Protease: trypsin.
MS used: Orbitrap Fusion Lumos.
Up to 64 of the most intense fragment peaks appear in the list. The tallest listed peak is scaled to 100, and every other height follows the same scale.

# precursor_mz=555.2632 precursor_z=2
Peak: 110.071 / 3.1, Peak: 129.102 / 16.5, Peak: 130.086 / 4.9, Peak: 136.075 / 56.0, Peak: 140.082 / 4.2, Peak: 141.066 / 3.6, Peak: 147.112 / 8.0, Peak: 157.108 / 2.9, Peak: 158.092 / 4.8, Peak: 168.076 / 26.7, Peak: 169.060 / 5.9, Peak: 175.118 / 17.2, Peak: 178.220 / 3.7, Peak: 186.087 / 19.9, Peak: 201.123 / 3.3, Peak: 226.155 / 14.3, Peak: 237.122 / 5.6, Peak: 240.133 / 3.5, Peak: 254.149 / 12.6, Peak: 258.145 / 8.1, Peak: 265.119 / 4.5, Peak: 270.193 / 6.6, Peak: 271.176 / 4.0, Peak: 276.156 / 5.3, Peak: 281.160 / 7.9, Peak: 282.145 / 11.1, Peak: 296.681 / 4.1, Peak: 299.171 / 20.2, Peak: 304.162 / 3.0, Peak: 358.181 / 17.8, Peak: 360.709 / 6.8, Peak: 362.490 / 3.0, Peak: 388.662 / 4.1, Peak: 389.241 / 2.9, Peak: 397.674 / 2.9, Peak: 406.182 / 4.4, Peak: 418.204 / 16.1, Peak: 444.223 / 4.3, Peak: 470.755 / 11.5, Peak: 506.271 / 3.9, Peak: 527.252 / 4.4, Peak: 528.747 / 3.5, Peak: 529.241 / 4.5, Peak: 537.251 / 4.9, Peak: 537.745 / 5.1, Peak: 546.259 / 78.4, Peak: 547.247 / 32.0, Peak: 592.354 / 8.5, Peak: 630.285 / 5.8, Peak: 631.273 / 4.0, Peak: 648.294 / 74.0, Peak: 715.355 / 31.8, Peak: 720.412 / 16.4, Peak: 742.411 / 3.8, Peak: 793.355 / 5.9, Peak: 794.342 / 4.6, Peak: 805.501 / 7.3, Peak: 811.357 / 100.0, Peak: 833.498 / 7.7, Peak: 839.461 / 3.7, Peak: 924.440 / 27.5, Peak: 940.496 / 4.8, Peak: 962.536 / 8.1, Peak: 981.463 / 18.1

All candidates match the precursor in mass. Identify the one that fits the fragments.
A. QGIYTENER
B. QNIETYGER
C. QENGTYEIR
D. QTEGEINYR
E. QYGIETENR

QGIYTENER, choice A. The counts of b and y ions that match are 11 for A, 3 for B, 2 for C, 2 for D and 4 for E.

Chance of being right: 99%
Interpreted peaks:
m/z 136.075: immonium Y
m/z 157.108: y1-H2O
m/z 158.092: a2
m/z 168.076: b2-H2O
m/z 169.060: b2-NH3
m/z 175.118: y1
m/z 186.087: b2
m/z 265.119: y4-H2O^2
m/z 271.176: a3
m/z 281.160: b3-H2O
m/z 282.145: b3-NH3
m/z 299.171: b3
m/z 304.162: y2
m/z 406.182: y6^2
m/z 418.204: y3
m/z 444.223: b4-H2O
m/z 529.241: y4-H2O
m/z 546.259: precursor-H2O^2
m/z 547.247: y4
m/z 630.285: y5-H2O
m/z 631.273: y5-NH3
m/z 648.294: y5
m/z 811.357: y6
m/z 924.440: y7
m/z 981.463: y8
Looks chimeric with: RLPPQQIEK, charge 2, m/z 554.83; its peaks: y1 147.112, b2 270.193, y2 276.156, y3 389.241, b5 592.354, b6 720.412, y6 742.411, b7 833.498, y7 839.461, b8 962.536